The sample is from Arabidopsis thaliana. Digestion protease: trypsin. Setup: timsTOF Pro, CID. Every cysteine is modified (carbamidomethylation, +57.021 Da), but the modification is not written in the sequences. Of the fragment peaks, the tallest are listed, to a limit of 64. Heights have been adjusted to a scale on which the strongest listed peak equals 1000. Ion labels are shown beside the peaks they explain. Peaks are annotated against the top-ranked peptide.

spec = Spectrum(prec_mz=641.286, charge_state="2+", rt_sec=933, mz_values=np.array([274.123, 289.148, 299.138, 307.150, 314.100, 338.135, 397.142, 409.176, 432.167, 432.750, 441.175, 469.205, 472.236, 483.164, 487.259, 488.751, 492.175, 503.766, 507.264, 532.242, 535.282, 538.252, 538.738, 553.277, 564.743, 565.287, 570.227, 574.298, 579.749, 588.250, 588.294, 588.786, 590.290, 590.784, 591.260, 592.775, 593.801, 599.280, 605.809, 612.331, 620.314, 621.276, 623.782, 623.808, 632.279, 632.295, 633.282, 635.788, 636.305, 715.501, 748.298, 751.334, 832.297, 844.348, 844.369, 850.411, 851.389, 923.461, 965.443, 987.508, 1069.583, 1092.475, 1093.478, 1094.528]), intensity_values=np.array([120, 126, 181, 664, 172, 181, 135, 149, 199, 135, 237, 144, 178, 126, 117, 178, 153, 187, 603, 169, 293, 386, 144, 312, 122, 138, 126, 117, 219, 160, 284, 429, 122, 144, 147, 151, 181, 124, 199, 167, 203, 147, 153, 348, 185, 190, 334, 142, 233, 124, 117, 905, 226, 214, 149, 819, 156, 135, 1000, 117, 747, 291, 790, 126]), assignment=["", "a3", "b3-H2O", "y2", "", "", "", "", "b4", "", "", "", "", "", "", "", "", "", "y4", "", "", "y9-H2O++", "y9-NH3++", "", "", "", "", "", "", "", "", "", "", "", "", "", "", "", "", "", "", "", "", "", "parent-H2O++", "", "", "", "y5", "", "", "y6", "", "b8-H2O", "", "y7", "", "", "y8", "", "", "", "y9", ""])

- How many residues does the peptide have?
  It has 11 residues.

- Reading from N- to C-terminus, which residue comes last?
  That is lysine (K).

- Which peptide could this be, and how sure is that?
  TSQDVDESICK - 0.99